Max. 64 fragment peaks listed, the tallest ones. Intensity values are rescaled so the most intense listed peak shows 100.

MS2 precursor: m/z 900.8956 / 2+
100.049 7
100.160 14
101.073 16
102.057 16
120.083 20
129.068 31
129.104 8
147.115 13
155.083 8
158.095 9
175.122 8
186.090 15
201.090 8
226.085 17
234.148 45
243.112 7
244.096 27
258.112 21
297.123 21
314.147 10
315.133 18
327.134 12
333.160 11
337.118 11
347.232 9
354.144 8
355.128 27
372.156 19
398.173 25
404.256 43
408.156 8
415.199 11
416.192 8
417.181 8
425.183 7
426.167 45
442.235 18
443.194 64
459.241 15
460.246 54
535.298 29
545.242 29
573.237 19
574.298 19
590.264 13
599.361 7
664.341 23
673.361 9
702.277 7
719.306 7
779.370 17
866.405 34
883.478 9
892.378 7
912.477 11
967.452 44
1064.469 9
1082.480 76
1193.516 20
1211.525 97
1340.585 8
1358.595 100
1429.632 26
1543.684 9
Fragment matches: a2 (101.073); immonium E (102.057); immonium F (120.083); b2 (129.068); y1-18 (129.104); y1 (147.115); int. NA-28 (158.095); int. NA (186.090); int. AE (201.090); int. EN-18 (226.085); y2 (234.148); int. EN (244.096); b3 (258.112); int. AEN-18 (297.123); int. AEN (315.133); int. NAF (333.160); y3 (347.232); b4-18 (354.144); b4-17 (355.128); b4 (372.156); y4 (404.256); a5 (415.199); b5-18 (425.183); b5-17 (426.167); b5 (443.194); y5 (535.298); b6-17 (573.237); b6 (590.264); y6 (664.341); b7-17 (702.277); b7 (719.306); y7 (779.370); y8 (866.405); prec-17^2 (892.378); y9 (967.452); y10-18 (1064.469); y10 (1082.480); y11-18 (1193.516); y11 (1211.525); y12-18 (1340.585); y12 (1358.595); y13 (1429.632); y14 (1543.684)
First choice: GAENAFEDTSDEMGLSK
Probability: 99%
Modified residues: none
Molecular formula: C73H113N19O32S
Precursor mass error: +13.7 ppm
Intensity explained: 78%
Bonds covered: 15 of 16
Protein: Glutamine synthetase (glnA, A0A9Q3XSG2)
Location: 257-273
Measured neutral mass: 1799.777 Da
Order not shown by the fragments: G1-A2

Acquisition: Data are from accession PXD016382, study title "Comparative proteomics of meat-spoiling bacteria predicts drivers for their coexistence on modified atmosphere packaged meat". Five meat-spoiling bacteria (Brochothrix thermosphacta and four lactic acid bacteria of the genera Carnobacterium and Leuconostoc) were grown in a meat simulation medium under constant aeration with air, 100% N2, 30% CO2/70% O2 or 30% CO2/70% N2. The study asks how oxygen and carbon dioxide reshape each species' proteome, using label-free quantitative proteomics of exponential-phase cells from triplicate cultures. Conditions of this sample: material: bacterial cells; medium: meat simulation medium; time: exponential growth phase. Proteins were subjected to digestion with trypsin. MS/MS on Q Exactive HF-X, fragmentation by HCD.